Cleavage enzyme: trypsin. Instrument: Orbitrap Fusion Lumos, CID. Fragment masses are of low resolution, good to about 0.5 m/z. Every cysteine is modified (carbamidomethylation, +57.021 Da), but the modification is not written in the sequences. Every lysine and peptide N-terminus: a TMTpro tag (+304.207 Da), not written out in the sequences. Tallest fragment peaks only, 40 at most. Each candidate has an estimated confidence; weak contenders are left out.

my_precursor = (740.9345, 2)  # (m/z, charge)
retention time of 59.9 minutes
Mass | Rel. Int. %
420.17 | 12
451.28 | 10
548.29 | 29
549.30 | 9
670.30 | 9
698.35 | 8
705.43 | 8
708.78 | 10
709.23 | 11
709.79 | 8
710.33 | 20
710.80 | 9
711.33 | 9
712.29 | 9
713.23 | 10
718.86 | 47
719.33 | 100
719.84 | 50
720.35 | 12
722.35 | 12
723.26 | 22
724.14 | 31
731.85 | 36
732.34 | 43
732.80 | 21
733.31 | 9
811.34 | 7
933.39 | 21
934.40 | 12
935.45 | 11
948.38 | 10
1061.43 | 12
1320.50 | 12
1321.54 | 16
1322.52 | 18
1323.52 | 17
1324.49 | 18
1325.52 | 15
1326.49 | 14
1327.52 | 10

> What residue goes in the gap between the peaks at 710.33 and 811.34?
The interval measures 101.01 and matches threonine (T), residue mass 101.05.

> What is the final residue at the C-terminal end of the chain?
Lysine, K.

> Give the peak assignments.
451.28 y(1) | 710.33 y(4) | 811.34 y(5) | 948.38 y(6) | 1061.43 y(7) | 420.17 b(1) | 670.30 b(3) | 732.34 prec-H2O^2+

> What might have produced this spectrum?
DIHTTTGK
Confidence: 0.99